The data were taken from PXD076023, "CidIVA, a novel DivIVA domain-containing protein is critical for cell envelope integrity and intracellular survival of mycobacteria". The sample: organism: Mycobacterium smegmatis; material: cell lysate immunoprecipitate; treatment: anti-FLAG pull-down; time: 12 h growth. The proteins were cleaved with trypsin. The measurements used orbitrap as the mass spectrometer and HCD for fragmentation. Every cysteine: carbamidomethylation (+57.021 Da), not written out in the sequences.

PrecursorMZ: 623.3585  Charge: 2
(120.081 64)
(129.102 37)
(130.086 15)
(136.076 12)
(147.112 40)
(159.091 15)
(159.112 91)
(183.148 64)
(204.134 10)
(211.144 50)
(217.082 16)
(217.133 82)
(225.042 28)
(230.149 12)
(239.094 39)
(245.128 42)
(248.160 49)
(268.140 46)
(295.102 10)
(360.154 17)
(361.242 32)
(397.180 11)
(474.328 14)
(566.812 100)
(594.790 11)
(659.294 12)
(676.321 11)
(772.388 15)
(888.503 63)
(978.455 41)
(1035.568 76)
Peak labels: 147.11 [y1 +K] | 248.16 [y2 +T] | 361.24 [y3 +L] | 474.33 [y4 +L] | 888.50 [y8] | 1035.57 [y9 +F] | 566.81 [y10++ +P] | 211.14 [b2 +LP] | 772.39 [b7] | 129.10 [y1-H2O] | 130.09 [y1-NH3] | 230.15 [y2-H2O] | 183.15 [a2] | 217.13 [int PF-CO] | 245.13 [int PF] | 360.15 [int PFD] | 120.08 [Imm-F]
Peptide call: LPFDEAVLLTK
P(correct): 99%
Mods: none
Theoretical neutral mass: 1244.7016 Da
Bond coverage: 7 of 10
Neutral mass: 1244.702 Da